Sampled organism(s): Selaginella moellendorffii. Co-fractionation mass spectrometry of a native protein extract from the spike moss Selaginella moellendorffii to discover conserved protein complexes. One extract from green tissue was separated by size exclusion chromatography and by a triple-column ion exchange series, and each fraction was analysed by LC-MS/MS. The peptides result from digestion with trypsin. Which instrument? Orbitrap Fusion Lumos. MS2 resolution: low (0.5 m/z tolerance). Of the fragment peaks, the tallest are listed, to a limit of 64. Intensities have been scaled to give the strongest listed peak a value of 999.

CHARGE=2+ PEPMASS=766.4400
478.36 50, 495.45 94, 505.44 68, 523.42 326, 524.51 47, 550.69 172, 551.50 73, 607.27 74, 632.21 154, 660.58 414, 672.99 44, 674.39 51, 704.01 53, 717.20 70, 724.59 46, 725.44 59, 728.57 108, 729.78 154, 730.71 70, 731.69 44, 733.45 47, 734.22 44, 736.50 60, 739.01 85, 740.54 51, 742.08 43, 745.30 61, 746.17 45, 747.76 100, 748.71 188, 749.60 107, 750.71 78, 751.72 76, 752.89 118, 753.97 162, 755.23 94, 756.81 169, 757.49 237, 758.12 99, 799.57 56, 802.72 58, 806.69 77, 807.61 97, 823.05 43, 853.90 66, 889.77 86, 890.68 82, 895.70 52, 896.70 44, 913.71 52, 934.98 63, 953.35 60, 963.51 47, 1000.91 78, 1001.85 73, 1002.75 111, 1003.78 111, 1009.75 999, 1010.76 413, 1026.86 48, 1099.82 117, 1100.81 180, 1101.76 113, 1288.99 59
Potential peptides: {"VLGPGVPITEPDIPK": "98%"}
Molecular formula: C71H118N16O21
Calculated mass: 1530.8657 Da
Explained intensity: 39%
Bond coverage: 5 of 14
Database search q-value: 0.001
Species: Selaginella moellendorffii
Precursor neutral mass: 1530.865 Da
Identified fragments:
m/z 495.45: a(6)
m/z 523.42: b(6)
m/z 524.51: b(6) isotope
m/z 632.21: y(12)(2+)
m/z 660.58: y(13)(2+)
m/z 733.45: b(8)
m/z 757.49: precursor-H2O(2+)
m/z 963.51: b(10)
m/z 1009.75: y(9)
m/z 1010.76: y(9) isotope